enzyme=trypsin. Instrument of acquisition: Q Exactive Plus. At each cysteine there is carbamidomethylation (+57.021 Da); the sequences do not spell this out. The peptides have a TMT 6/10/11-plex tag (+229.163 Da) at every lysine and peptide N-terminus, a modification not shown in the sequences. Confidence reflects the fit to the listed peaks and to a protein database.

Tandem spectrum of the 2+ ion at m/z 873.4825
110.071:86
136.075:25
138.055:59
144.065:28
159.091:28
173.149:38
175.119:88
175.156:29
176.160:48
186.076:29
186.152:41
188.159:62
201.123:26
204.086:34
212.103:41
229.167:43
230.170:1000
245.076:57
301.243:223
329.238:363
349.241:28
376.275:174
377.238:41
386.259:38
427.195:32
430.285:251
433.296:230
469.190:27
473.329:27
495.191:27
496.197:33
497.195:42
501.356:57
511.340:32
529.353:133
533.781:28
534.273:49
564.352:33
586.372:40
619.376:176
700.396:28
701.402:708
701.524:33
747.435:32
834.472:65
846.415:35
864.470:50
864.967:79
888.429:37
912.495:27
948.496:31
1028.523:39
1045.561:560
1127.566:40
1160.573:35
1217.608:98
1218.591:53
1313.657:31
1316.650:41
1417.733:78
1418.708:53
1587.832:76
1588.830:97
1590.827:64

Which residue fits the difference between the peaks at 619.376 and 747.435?
Peak-to-peak difference 128.059; matches glutamine (Q), residue mass 128.059.

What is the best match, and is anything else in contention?
VTVGDPNSQWGK
Confidence in the match: 0.99

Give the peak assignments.
376.28,y1
433.30,y2
619.38,y3
747.44,y4
834.47,y5
1045.56,y7
1217.61,y9
1417.73,y11
329.24,b1
430.29,b2
529.35,b3
586.37,b4
701.40,b5
912.50,b7
1313.66,b10
1028.52,y7-NH3
511.34,b3-H2O
301.24,a1
501.36,a3
864.47,parent-H2O^2
864.97,parent-NH3^2
201.12,int(TV)
212.10,int(PN)
427.20,int(PNSQ)
159.09,W immonium
230.17,tag ion

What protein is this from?
Complement C2 (C2, A0A8I3NQQ5), residues 555 to 566.

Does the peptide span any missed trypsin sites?
None were missed.

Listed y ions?
y1, y2, y3, y4, y5, y7, y9 and y11.

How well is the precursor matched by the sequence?
Expected m/z 873.4830; deviation -0.5 ppm.